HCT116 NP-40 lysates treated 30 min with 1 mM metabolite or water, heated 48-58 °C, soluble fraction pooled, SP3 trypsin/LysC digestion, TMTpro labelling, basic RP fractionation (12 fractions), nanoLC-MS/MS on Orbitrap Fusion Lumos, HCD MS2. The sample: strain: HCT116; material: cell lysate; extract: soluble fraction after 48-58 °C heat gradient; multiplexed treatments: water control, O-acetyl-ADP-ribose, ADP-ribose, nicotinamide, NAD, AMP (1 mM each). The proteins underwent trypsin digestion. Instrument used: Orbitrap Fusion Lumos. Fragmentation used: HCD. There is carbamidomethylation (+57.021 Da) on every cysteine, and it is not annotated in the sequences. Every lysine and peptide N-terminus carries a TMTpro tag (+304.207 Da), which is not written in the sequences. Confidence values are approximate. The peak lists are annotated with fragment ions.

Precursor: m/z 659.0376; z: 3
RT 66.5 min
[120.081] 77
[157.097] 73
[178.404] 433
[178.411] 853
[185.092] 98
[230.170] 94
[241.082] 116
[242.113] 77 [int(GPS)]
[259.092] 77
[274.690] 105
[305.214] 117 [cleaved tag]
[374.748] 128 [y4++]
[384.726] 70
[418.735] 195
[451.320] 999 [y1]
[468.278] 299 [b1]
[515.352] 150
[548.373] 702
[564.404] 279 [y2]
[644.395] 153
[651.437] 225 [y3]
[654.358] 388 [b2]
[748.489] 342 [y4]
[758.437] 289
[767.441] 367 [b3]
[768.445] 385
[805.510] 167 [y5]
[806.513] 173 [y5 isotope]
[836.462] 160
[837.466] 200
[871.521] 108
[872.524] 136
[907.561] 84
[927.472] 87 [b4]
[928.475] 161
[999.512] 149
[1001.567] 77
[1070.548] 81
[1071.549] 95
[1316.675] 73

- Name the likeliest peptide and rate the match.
  1. YWLCAATGPSIK (confidence 0.99)

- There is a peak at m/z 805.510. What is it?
  The annotation at m/z 805.510 is y5, which stands for the last 5 residues (GPSIK), charge 1+.

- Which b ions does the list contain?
  b1, b2, b3 and b4.

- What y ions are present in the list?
  y1, y2, y3, y4 and y5.